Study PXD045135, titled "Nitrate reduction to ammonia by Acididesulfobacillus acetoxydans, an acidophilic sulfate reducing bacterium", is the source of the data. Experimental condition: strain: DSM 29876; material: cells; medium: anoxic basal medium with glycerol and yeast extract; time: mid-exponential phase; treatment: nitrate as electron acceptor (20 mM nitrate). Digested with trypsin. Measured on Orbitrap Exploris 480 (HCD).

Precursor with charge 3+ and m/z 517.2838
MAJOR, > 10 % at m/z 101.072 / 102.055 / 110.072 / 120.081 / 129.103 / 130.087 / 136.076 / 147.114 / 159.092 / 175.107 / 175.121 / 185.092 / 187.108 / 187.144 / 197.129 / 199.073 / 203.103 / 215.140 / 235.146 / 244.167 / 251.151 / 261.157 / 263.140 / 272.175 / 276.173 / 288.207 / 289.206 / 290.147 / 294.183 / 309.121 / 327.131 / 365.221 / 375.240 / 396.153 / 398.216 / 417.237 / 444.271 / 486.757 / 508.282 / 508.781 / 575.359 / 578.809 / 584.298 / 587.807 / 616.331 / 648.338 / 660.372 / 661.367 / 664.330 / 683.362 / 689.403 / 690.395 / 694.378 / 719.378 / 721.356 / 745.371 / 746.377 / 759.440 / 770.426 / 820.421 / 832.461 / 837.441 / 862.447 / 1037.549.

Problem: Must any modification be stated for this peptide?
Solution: Negative.

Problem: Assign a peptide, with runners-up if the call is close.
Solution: YVIHTVGPVWHGGK
Probability: 99%
Competing matches: none in contention

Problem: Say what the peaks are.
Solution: [(147.114, "y1+"), (261.157, "y3+"), (398.216, "y4+"), (584.298, "y5+"), (683.362, "y6+"), (837.441, "y8+"), (1037.549, "y10+"), (587.807, "y11++"), (263.140, "b2+"), (770.426, "b7+"), (129.103, "y1-H2O+"), (130.087, "y1-NH3+"), (187.108, "y2-NH3+"), (820.421, "y8-NH3+"), (578.809, "y11-H2O++"), (235.146, "a2+"), (110.072, "Imm-H"), (136.076, "Imm-Y"), (159.092, "Imm-W")]